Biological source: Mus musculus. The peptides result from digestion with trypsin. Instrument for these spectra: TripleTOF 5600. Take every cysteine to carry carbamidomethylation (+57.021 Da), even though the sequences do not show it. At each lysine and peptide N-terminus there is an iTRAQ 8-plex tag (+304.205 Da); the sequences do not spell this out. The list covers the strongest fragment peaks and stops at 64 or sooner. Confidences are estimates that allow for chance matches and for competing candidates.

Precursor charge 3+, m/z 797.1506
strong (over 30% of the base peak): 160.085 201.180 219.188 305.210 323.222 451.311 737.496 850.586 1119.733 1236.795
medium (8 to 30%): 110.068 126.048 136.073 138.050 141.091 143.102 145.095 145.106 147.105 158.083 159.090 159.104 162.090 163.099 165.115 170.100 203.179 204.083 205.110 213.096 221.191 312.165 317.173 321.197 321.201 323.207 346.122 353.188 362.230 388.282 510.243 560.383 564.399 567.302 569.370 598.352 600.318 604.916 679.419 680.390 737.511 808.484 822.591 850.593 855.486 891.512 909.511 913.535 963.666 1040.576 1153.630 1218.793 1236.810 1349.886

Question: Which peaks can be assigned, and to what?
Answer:
451.31  y1 +K
564.40  y2 +I
679.42  y3 +D
808.48  y4 +E
909.51  y5 +T
1040.58  y6 +M
1153.63  y7 +I
737.51  b1 +K
850.59  b2 +I
963.67  b3 +I
569.37  b5^2+ +SS
1236.81  b6 +V
1349.89  b7 +I
913.54  b11^2+
891.51  y5-H2O
1119.73  b5-H2O
1218.79  b6-H2O
822.59  a2
346.12  int TED
305.21  tag ion

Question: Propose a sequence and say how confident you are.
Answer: KIISSVIMTEDIK [0.99]

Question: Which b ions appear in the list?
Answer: b1, b2, b3, b5, b6, b7 and b11.

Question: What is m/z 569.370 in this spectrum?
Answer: The annotation at m/z 569.370 is b5^2+, which stands for the first 5 residues (KIISS), charge 2+.